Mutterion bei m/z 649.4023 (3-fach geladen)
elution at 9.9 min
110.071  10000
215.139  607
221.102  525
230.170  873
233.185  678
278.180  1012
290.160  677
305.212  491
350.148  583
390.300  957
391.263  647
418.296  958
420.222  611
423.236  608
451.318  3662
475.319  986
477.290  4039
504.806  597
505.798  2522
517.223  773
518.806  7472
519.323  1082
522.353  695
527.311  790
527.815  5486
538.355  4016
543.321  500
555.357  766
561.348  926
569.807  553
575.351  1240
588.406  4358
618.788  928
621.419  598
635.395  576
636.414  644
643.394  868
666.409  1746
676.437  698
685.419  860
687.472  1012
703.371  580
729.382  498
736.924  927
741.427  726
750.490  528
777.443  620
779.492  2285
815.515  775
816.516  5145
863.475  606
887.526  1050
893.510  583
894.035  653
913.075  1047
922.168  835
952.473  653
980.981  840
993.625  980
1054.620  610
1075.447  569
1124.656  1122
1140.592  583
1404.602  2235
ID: [TMTpro]-IGIVEHTLLQSK[TMTpro]
Chance of being right: 99%
Not ruled out: none
Formula: C76[13C]14H154N18[15N]4O24 | Calculated mass: 1945.1857 Da | Error: -0.3 ppm | Explained intensity: 62% | Backbone bonds with an ion: 11 of 11 | Protein's organism: Homo sapiens
Peak identities:
110.071  10000 = imm. H
215.139  607 = internal-TL
221.102  525 = ?
230.170  873 = ?
233.185  678 = ?
278.180  1012 = ?
290.160  677 = ?
305.212  491 = intact tag
350.148  583 = ?
390.300  957 = a1
391.263  647 = ?
418.296  958 = b1
420.222  611 = ?
423.236  608 = ?
451.318  3662 = y1
475.319  986 = b2
477.290  4039 = b6 2+
504.806  597 = ?
505.798  2522 = ?
517.223  773 = ?
518.806  7472 = b7-H2O 2+
519.323  1082 = ?
522.353  695 = ?
527.311  790 = ?
527.815  5486 = b7 2+
538.355  4016 = y2
543.321  500 = ?
555.357  766 = ?
561.348  926 = ?
569.807  553 = ?
575.351  1240 = b8-H2O 2+
588.406  4358 = b3
618.788  928 = ?
621.419  598 = ?
635.395  576 = ?
636.414  644 = ?
643.394  868 = precursor-H2O 3+
666.409  1746 = y3
676.437  698 = ?
685.419  860 = ?
687.472  1012 = b4
703.371  580 = ?
729.382  498 = ?
736.924  927 = ?
741.427  726 = ?
750.490  528 = ?
777.443  620 = ?
779.492  2285 = y4
815.515  775 = ?
816.516  5145 = b5
863.475  606 = ?
887.526  1050 = ?
893.510  583 = ?
894.035  653 = ?
913.075  1047 = ?
922.168  835 = ?
952.473  653 = ?
980.981  840 = ?
993.625  980 = y6
1054.620  610 = b7
1075.447  569 = ?
1124.656  1122 = ?
1140.592  583 = ?
1404.602  2235 = ?

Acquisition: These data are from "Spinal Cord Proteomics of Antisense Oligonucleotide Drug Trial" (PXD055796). Source organism: Homo sapiens. Sample conditions: run type: fraction series; material: spinal cord tissue; extract: high-pH reversed-phase peptide fraction; fraction: 23. Enzymatic digestion was performed using trypsin. The measurements used Orbitrap Astral as the mass spectrometer and HCD for fragmentation.